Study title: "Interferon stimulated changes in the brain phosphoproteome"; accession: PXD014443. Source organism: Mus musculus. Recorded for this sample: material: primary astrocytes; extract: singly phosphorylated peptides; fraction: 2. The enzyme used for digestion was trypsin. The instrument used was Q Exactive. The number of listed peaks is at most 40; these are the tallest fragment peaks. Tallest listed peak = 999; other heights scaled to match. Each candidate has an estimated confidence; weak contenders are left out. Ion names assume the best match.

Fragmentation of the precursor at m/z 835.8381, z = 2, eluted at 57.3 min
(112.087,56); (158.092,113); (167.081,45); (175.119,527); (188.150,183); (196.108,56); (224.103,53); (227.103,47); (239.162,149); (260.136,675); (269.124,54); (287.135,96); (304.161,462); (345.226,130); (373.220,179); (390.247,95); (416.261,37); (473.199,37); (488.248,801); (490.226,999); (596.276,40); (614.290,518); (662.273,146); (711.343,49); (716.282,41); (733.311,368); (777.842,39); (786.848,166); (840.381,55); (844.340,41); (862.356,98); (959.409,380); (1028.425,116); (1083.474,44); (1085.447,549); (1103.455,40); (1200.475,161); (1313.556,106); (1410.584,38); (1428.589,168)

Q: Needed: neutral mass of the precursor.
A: The expression (m/z − 1.00728) × 2 evaluates to 1669.662 Da.

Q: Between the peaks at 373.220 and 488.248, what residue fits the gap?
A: The distance between the peaks is 115.028, which fits the residue mass of aspartate (D), 115.027.

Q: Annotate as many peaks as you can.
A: 175.119: y(1) +R, 304.161: y(2) +E, 490.226: y(4) +GE, 662.273: y(6) +GD, 733.311: y(7) +A, 862.356: y(8) +E, 959.409: y(9) +P, 260.136: b(1) +(+144.10)-D, 373.220: b(2) +L, 488.248: b(3) +D, 158.092: y(1)-NH3, 287.135: y(2)-NH3, 473.199: y(4)-NH3, 716.282: y(7)-NH3, 844.340: y(8)-H2O, 1028.425: y(10)-H3PO4, 1085.447: y(11)-H3PO4, 1200.475: y(12)-H3PO4, 1313.556: y(13)-H3PO4, 614.290: b(5)-H3PO4, 711.343: b(6)-H3PO4, 840.381: b(7)-H3PO4, 1083.474: b(10)-H3PO4, 345.226: a(2), 786.848: precursor-H3PO4^2, 227.103: internal-PE, 112.087: immonium R-NH3

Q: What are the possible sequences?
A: (+144.10)-DLDGS(+79.97)PEAGDGEER
P(correct): 99%